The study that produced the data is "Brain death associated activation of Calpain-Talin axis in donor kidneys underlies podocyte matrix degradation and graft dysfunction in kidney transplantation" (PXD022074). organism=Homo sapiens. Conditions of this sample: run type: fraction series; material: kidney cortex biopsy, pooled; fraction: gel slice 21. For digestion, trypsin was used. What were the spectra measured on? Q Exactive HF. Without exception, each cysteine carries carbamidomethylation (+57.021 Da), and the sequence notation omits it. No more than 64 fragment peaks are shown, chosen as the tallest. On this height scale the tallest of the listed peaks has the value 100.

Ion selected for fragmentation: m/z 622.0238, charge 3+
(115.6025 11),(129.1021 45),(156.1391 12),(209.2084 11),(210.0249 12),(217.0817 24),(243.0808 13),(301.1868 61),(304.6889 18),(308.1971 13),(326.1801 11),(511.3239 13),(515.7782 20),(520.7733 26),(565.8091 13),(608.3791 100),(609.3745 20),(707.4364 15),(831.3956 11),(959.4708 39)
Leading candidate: SELERESKVVVPPLPGK
Confidence: 90%
PTMs: none; Calculated monoisotopic mass: 1863.0466 Da; Precursor error: +1.6 ppm; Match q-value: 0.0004; Protein match: Sorting nexin-3 (SNX3, O60493); Position in protein: 79-95; Species: Homo sapiens; Neutral mass: 1863.050 Da; Residues the ladder does not order: S1-E2, L3-S7, P13-L14, P15-K17
Peak labels: 608.3791: y6, 301.1868: y3, 129.1021: y1-H2O, 959.4708: b8, 520.7733: b9-H2O 2+, 217.0817: b2, 304.6889: y6 2+, 707.4364: y7, 511.3239: y5, 308.1971: internal-PPL, 831.3956: b7